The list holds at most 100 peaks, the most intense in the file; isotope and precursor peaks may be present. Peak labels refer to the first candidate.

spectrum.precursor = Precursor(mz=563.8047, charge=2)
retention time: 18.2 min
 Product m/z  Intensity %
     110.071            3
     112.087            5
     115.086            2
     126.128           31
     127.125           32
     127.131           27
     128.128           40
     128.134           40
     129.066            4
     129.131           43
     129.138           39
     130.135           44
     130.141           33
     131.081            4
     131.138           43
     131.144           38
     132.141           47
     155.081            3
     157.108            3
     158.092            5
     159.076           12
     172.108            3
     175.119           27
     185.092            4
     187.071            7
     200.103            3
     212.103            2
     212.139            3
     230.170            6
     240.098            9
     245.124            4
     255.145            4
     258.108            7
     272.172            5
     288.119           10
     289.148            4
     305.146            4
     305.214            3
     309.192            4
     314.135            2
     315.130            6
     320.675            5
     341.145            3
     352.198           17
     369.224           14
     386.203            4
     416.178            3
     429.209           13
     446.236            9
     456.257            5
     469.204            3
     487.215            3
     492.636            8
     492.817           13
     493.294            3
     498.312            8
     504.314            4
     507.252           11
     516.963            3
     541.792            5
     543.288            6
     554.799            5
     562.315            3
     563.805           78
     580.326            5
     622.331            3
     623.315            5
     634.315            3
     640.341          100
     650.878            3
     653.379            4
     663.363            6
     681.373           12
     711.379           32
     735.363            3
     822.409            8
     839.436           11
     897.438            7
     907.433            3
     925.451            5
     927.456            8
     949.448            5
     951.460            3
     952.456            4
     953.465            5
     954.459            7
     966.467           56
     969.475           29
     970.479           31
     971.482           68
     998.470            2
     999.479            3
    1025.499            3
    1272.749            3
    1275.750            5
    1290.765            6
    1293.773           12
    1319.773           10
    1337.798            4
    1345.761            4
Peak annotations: 175.12: y1, 446.24: y4, 634.32: y6, 735.36: y7, 493.29: b2, 580.33: b3, 681.37: b4, 157.11: y1-H2O, 158.09: y1-NH3, 245.12: y2-NH3, 429.21: y4-NH3, 663.36: b4-H2O, 653.38: a4, 554.80: p-H2O++, 563.81: p++, 112.09: immonium R-NH3, 305.21: cleaved tag, 126.13: reporter, 127.13: reporter, 127.13: reporter, 128.13: reporter, 128.13: reporter, 129.13: reporter, 129.14: reporter, 130.14: reporter, 130.14: reporter, 131.14: reporter, 131.14: reporter, 132.14: reporter
Rank 1: (tmtpro)-STSTPSSR, probability 90%
Modifications: a TMTpro tag on the N-terminus; Chemical formula: C39[13C]7H80N12[15N]2O18; Intensity explained: 49%; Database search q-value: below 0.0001; Measured neutral mass: 1125.595 Da

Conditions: Sample: Mus musculus. Recorded for this sample: material: chondrocytes; extract: total protein (unenriched); fraction: 06. The proteins were cleaved with trypsin. Measured on Orbitrap Fusion Lumos.